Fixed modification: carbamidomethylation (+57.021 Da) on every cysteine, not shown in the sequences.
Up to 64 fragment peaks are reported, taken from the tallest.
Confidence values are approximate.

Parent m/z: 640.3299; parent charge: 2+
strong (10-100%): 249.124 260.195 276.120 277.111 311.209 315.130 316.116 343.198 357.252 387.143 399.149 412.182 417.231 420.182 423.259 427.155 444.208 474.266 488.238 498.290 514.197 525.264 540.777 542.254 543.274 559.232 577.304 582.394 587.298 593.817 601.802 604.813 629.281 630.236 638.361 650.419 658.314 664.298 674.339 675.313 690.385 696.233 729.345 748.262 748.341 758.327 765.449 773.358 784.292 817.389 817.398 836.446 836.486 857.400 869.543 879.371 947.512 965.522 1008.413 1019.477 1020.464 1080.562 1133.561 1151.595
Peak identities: y2 (260.195), b4 (315.130), int ADE (316.116), int DKV (343.198), y3 (423.259), int EADK (444.208), y8-H2O++ (474.266), y9++ (540.777), y11++ (604.813), b7 (630.236), y5 (650.419), b8 (758.327), y6 (765.449), y7 (836.486), b9 (857.400), y8-H2O (947.512), y8 (965.522), b10 (1020.464), y9 (1080.562), b11 (1133.561), y10 (1151.595)
Peptide: AGADEADKVYLK
Est. probability: 99%
PTMs: none | Chemical formula: C56H90N14O20 | Monoisotopic mass: 1278.6456 Da | Bonds covered: 11 of 11 | Residues the ladder does not order: none

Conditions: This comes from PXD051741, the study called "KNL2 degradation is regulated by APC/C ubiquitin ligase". Origin (species): Arabidopsis thaliana. The sample: extract: IgG bead affinity purification, in-gel tryptic digest. The protease here was trypsin. The measurements were made on maXis.